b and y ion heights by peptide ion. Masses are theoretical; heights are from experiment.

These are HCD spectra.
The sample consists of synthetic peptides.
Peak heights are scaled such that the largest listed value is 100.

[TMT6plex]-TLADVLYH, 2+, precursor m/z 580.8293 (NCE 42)
156.077 (83) y1
319.140 (12) y2
331.218 (10) b1
444.302 (10) b2
515.339 (7) b3
630.366 (100) b4
729.434 (29) b5
842.518 (8) b6

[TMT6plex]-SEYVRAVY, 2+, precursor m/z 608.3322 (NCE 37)
182.081 (44) y1
281.150 (13) y2
317.202 (12) b1
432.742 (92) b5^2
446.245 (39) b2
468.261 (24) b6^2
508.288 (18) y4
517.795 (23) b7^2
607.356 (20) y5
609.308 (100) b3
708.377 (59) b4
770.420 (43) y6
899.462 (19) y7

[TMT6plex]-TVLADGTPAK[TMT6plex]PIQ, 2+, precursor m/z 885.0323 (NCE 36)
147.076 (22) y1
331.218 (58) b1
357.213 (17) y3
430.286 (69) b2
543.370 (57) b3
614.407 (25) b4
706.929 (100) b10^2
714.471 (24) y4
729.434 (82) b5
755.456 (9) b11^2
786.456 (17) b6
811.998 (29) b12^2
882.561 (52) y6
887.504 (52) b7
1040.630 (28) y8
1055.593 (9) b9
1155.657 (12) y9
1226.694 (20) y10
1339.778 (8) y11

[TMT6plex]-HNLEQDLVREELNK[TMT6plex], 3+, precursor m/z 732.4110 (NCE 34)
241.140 (2) b2^2
362.203 (5) b4^2
367.229 (27) b1
376.276 (42) y1
426.232 (4) b5^2
481.272 (12) b2
483.746 (49) b6^2
490.319 (22) y2
509.298 (4) y6^2
540.288 (8) b7^2
558.832 (5) y7^2
589.822 (4) b8^2
594.356 (20) b3
603.403 (22) y3
615.374 (100) y8^2
667.873 (10) b9^2
672.888 (5) y9^2
723.399 (26) b4
736.917 (26) y10^2
796.915 (14) b11^2
801.438 (9) y11^2
853.457 (3) b12^2
857.980 (11) y12^2
861.488 (14) y5
915.002 (30) y13^2
966.484 (37) b6
1079.568 (6) b7
1229.741 (3) y8

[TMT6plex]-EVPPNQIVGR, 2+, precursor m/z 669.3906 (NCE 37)
175.119 (21) y1
232.140 (3) y2
359.213 (65) b1
392.227 (7) y7^2
440.754 (8) y8^2
444.293 (3) y4
458.281 (50) b2
555.334 (8) b3
572.352 (4) y5
686.394 (4) y6
766.430 (16) b5
783.447 (18) y7
880.500 (100) y8
894.488 (17) b6
979.568 (34) y9
1007.572 (7) b7
1106.641 (2) b8

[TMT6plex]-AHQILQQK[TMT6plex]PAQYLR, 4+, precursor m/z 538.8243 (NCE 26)
175.119 (5) y1
219.637 (3) b2^2
283.666 (82) b3^2
288.203 (2) y2
301.207 (3) b1
340.208 (70) b4^2
374.211 (13) y6^2
396.750 (27) b5^2
438.266 (33) b2
451.266 (2) y3
460.779 (18) b6^2
469.294 (38) b8^3
491.963 (3) y10^3
524.809 (8) b7^2
552.840 (27) y7^2
566.325 (30) b3
568.010 (3) b11^3
579.325 (3) y4
616.869 (43) y8^2
622.365 (2) b12^3
650.362 (3) y5
679.409 (12) b4
680.899 (85) y9^2
703.438 (10) b8^2
737.441 (100) y10^2
747.415 (48) y6
792.493 (7) b5
793.983 (27) y11^2
858.012 (2) y12^2

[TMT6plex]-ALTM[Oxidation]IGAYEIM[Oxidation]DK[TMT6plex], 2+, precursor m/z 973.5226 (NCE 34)
301.207 (41) b1
376.276 (100) y1
414.291 (39) b2
491.303 (12) y2
515.339 (32) b3
638.338 (7) y3
662.374 (16) b4
751.422 (4) y4
775.459 (12) b5
832.480 (5) b6
880.465 (4) y5
903.517 (7) b7
1043.528 (4) y6
1066.580 (4) b8
1171.587 (7) y8
1195.623 (4) b9
1308.707 (2) b10

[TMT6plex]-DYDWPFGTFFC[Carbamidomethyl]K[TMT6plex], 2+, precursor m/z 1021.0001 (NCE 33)
345.197 (18) b1
376.276 (12) y1
508.260 (5) b2
536.306 (16) y2
623.287 (100) b3
683.375 (9) y3
809.367 (32) b4
830.443 (11) y4
906.419 (4) b5
931.491 (8) y5
988.512 (18) y6
1110.509 (5) b7
1135.581 (6) y7
1232.634 (43) y8
1418.713 (22) y9

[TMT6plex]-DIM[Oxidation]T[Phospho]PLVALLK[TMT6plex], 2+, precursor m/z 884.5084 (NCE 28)
345.197 (10) b1
376.276 (23) y1
458.281 (10) b2
489.360 (11) y2
602.444 (9) y3
605.317 (8) b3
673.481 (24) y4
772.549 (9) y5
786.331 (7) b4
982.686 (100) y7
996.467 (4) b6
1095.536 (8) b7
1166.573 (4) b8
1310.736 (5) y9
1392.741 (5) b10
1423.820 (4) y10

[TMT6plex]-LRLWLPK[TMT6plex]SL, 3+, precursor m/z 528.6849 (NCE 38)
219.134 (10) y2
250.181 (17) b2^2
306.723 (5) b3^2
337.226 (15) y4^2
343.254 (4) b1
393.768 (2) y5^2
399.763 (18) b4^2
456.305 (29) b5^2
499.355 (2) b2
504.831 (4) b6^2
543.350 (1) y7^2
576.392 (14) y3
612.439 (2) b3
621.400 (3) y8^2
673.445 (100) y4
683.460 (2) b7^2
786.529 (9) y5
798.519 (7) b4
911.603 (12) b5
972.608 (2) y6
1085.692 (2) y7

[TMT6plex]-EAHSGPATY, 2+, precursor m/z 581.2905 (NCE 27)
182.081 (2) y1
283.129 (12) y2
327.674 (4) b4^2
356.185 (23) b5^2
359.213 (3) b1
404.711 (24) b6^2
430.250 (8) b2
440.230 (100) b7^2
451.219 (18) y4
490.754 (59) b8^2
508.240 (8) y5
567.309 (47) b3
595.272 (8) y6
654.341 (26) b4
711.362 (43) b5
732.331 (2) y7
803.368 (2) y8
879.452 (11) b7
980.500 (1) b8

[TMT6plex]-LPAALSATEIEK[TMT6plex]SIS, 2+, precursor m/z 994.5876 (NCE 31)
343.254 (100) b1
440.307 (2) b2
511.344 (5) b3
582.381 (12) b4
663.424 (11) y4
695.465 (11) b5
782.497 (5) b6
792.466 (8) y5
823.464 (11) y14^2
842.008 (15) b12^2
853.534 (3) b7
885.524 (20) b13^2
905.551 (6) y6
942.066 (23) b14^2
954.582 (2) b8
1034.593 (4) y7
1083.625 (4) b9
1135.641 (6) y8
1196.709 (2) b10
1206.678 (5) y9
1293.710 (9) y10
1325.751 (2) b11
1406.794 (3) y11
1477.831 (1) y12
1548.868 (1) y13
1645.921 (13) y14